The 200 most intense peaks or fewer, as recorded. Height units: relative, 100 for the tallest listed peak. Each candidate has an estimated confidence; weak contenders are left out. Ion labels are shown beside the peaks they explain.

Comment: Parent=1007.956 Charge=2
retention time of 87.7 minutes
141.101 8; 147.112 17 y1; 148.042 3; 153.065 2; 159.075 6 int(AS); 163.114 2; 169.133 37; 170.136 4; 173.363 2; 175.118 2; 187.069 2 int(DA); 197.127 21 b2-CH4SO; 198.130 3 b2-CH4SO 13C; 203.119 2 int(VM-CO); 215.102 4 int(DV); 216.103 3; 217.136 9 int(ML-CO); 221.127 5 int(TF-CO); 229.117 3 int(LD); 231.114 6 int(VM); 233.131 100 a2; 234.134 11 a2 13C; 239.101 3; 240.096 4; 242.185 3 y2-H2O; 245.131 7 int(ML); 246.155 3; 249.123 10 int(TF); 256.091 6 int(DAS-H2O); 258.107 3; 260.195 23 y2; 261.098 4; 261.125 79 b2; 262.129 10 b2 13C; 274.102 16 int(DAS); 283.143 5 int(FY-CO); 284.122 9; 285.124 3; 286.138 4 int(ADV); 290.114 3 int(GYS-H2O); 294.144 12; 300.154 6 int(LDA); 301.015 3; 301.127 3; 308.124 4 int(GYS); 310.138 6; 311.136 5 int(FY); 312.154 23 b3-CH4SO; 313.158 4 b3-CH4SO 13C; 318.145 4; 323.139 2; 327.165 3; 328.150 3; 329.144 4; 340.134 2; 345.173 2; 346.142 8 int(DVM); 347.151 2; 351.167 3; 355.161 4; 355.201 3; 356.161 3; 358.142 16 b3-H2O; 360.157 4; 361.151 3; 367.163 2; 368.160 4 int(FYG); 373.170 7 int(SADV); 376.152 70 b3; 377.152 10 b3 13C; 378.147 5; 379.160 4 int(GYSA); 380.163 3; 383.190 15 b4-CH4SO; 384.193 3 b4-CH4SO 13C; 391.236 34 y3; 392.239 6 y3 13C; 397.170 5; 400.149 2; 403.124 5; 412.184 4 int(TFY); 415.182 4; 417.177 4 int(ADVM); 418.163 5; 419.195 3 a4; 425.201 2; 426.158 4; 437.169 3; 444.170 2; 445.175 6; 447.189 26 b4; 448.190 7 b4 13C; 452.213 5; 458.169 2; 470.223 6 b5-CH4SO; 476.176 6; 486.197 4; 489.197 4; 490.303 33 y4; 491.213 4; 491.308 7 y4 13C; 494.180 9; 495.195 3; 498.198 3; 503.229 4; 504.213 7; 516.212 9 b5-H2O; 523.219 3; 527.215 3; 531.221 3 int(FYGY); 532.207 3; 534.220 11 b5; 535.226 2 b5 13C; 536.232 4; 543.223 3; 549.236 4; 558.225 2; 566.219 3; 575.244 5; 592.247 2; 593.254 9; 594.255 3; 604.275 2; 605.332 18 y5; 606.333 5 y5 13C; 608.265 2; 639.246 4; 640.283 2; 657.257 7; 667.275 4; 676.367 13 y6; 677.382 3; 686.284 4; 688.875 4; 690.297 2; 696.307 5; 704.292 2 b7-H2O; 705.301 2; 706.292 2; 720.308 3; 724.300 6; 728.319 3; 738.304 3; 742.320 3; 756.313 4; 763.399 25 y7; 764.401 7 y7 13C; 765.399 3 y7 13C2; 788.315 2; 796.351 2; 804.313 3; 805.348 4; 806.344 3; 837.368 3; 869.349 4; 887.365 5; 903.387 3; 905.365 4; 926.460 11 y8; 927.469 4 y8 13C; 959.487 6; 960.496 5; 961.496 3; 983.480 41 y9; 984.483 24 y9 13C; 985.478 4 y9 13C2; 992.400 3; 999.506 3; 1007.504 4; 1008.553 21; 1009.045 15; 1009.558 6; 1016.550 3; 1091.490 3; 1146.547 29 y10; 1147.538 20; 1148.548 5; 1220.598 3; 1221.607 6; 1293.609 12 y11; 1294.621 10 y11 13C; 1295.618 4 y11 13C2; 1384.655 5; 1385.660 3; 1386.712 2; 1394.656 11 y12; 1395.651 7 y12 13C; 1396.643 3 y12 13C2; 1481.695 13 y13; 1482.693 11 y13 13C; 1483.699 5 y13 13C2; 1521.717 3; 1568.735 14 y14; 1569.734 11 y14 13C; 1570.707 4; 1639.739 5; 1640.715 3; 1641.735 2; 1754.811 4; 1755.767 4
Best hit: M(+15.99)LDASSTFYGYSADVMLK (prob. 99%)
Modified residues: oxidation on M1 | Molecular formula: C89H135N19O30S2 | Calculated mass: 2013.9064 Da | Intensity explained: 64% | Backbone bonds with an ion: 16 of 17 | Stretches of unproven order: M1-L2

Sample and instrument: organism=Nitrospira moscoviensis. Experimental condition: run type: fraction series; strain: M-1; genome: NZ_CP011801.1; material: cells; medium: NOB mineral salts medium with nitrite; setting: membrane bioreactor, steady state; extract: soluble protein fraction, high pH reversed-phase fractionated; fraction: high pH fraction 8. The digest was prepared with trypsin. The data come from Q Exactive.